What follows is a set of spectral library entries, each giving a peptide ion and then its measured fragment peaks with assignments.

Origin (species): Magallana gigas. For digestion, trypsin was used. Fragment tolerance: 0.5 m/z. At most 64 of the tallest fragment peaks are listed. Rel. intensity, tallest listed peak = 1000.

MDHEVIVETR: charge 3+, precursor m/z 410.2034
mz:226.18 ab:107
mz:240.14 ab:88
mz:243.64 ab:61
mz:252.71 ab:407 y(4)^2
mz:260.69 ab:107
mz:276.23 ab:257 y(2)
mz:292.89 ab:74
mz:305.78 ab:245
mz:306.83 ab:65
mz:309.39 ab:182 y(5)^2
mz:310.33 ab:339
mz:325.32 ab:42
mz:332.22 ab:142
mz:333.32 ab:40
mz:341.30 ab:46
mz:349.34 ab:592
mz:355.31 ab:1000
mz:363.31 ab:456 b(6)^2
mz:367.20 ab:76
mz:375.79 ab:358
mz:383.71 ab:261
mz:384.32 ab:114
mz:387.40 ab:141
mz:388.36 ab:86
mz:389.30 ab:66
mz:392.02 ab:65
mz:394.04 ab:94
mz:398.61 ab:246
mz:399.28 ab:162
mz:400.65 ab:360
mz:401.43 ab:294
mz:403.52 ab:41
mz:405.29 ab:210 y(3)
mz:449.39 ab:97
mz:463.31 ab:165
mz:477.37 ab:73 b(8)^2
mz:479.22 ab:465
mz:480.27 ab:94
mz:482.20 ab:64
mz:486.42 ab:53
mz:502.42 ab:61
mz:503.29 ab:48
mz:504.27 ab:594 y(4)
mz:505.30 ab:161 y(4) iso1
mz:514.49 ab:67
mz:520.22 ab:878
mz:521.27 ab:181
mz:549.47 ab:177 y(9)^2
mz:563.67 ab:147
mz:564.39 ab:52
mz:602.36 ab:68
mz:610.28 ab:604
mz:611.25 ab:177
mz:612.23 ab:196 b(5)
mz:613.25 ab:77 b(5) iso1
mz:617.43 ab:69 y(5)
mz:619.32 ab:295
mz:620.34 ab:72
mz:709.39 ab:78
mz:711.51 ab:40
mz:725.33 ab:276 b(6)
mz:726.45 ab:85 b(6) iso1
mz:750.38 ab:89
mz:766.49 ab:71
Assignment confidence: 95%

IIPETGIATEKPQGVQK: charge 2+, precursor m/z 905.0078
mz:498.25 ab:14
mz:569.39 ab:14
mz:611.31 ab:12 b(6)
mz:656.40 ab:53 y(6)
mz:657.39 ab:13 y(6) iso1
mz:679.06 ab:50 y(13)^2
mz:724.45 ab:12
mz:728.15 ab:14
mz:759.19 ab:11
mz:783.10 ab:132 y(15)-H2O^2
mz:784.34 ab:63
mz:785.50 ab:17
mz:792.14 ab:1000 y(15)^2
mz:792.96 ab:40
mz:799.35 ab:15
mz:848.65 ab:23 y(16)^2
mz:886.51 ab:14
mz:887.47 ab:21
mz:895.79 ab:20
mz:927.50 ab:18
mz:1007.50 ab:14 b(10)-H2O
mz:1014.49 ab:43 y(9)
mz:1015.49 ab:20 y(9) iso1
mz:1025.48 ab:12 b(10)
mz:1085.50 ab:62 y(10)
mz:1086.52 ab:26 y(10) iso1
mz:1153.64 ab:11 b(11)
mz:1198.73 ab:11
mz:1255.65 ab:23 y(12)
mz:1308.67 ab:13
mz:1356.73 ab:13
mz:1582.82 ab:24 y(15)
mz:1583.84 ab:17 y(15) iso1
Assignment confidence: 99%